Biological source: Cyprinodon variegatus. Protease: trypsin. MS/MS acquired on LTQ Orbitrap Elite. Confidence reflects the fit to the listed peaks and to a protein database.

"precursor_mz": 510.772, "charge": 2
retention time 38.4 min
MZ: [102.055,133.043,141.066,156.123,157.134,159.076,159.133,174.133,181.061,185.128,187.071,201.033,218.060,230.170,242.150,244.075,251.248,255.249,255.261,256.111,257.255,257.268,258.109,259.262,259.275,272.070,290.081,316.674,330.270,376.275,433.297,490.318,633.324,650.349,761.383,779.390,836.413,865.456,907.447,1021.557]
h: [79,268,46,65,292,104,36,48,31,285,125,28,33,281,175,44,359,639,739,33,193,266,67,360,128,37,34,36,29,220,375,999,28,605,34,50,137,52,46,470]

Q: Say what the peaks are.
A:
376.275  y1 +K[+229.1629]
433.297  y2 +G
490.318  y3 +G
650.349  y4 +C[+57.0215]
779.390  y5 +E
836.413  y6 +G
907.447  y7 +A
185.128  b2 +LA
242.150  b3 +G
633.324  y4-NH3
761.383  y5-H2O
157.134  a2
159.076  int GE-CO
187.071  int GE
218.060  int C[+57.0215]G
258.109  int AGE
272.070  int EC[+57.0215]-H2O
290.081  int EC[+57.0215]
102.055  imm. E
133.043  imm. C(cam)
230.170  whole tag

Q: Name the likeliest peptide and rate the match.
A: LAGEC[+57.0215]GGK[+229.1629] [99%]